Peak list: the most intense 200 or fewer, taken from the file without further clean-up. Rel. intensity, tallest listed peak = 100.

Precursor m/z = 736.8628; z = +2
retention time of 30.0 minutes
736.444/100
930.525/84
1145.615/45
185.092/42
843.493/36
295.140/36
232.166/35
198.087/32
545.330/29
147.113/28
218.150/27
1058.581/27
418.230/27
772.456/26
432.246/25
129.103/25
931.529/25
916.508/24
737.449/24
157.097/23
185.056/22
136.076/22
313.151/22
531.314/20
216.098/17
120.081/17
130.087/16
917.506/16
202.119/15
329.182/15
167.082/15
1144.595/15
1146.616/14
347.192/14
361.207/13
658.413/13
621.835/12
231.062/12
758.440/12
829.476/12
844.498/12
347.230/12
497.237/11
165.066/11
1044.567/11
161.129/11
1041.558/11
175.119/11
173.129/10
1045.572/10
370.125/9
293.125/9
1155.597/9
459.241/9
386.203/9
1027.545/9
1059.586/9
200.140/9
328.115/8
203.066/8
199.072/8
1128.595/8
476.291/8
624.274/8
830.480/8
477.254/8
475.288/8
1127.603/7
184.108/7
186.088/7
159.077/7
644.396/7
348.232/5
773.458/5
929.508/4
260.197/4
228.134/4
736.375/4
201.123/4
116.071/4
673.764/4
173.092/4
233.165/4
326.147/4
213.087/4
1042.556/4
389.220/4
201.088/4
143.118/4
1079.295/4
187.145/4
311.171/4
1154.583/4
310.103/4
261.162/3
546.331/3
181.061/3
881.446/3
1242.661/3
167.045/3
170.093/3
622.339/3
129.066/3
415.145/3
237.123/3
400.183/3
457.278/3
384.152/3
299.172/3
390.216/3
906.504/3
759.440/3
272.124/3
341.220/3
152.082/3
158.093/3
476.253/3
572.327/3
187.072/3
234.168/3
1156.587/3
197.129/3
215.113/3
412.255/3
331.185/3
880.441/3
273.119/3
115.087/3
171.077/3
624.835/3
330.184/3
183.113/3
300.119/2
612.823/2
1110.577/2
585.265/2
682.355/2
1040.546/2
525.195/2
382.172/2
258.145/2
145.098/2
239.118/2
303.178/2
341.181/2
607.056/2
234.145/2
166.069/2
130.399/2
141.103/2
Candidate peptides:
#1 DDPSQSANLLAE[+14.0157]AK [0.45]
Precursor neutral mass: 1471.711 Da
Labelled peaks: 129.10 [y1-H2O]; 130.09 [y1-NH3]; 147.11 [y1]; 200.14 [y2-H2O]; 201.12 [y2-NH3]; 203.07 [a2]; 218.15 [y2]; 231.06 [b2]; 273.12 [internal SAN]; 295.14 [internal PSQ-H2O]; 299.17 [internal ANL]; 300.12 [a3]; 310.10 [b3-H2O]; 313.15 [internal PSQ]; 328.12 [b3]; 341.22 [internal NLL]; 361.21 [y3]; 386.20 [internal SANL]; 400.18 [internal PSQS]; 412.26 [internal ANLL]; 415.15 [b4]; 432.25 [y4]; 525.20 [b5-H2O]; 545.33 [y5]; 546.33 [y5 13C]; 585.27 [internal PSQSAN]; 621.84 [y12 2+]; 622.34 [y12 2+ 13C]; 658.41 [y6]; 772.46 [y7]; 773.46 [y7 13C]; 843.49 [y8]; 844.50 [y8 13C]; 930.53 [y9]; 931.53 [y9 13C]; 1041.56 [y10-NH3]; 1042.56 [y10-NH3 13C]; 1058.58 [y10]; 1059.59 [y10 13C]; 1127.60 [y11-H2O]; 1128.60 [y11-NH3]; 1145.62 [y11]; 1146.62 [y11 13C]; 1242.66 [y12]

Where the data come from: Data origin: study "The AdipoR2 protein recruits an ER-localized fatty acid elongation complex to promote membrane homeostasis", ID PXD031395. The study's record names Caenorhabditis elegans and Homo sapiens. Protein cleavage by trypsin. Fragmentation: HCD.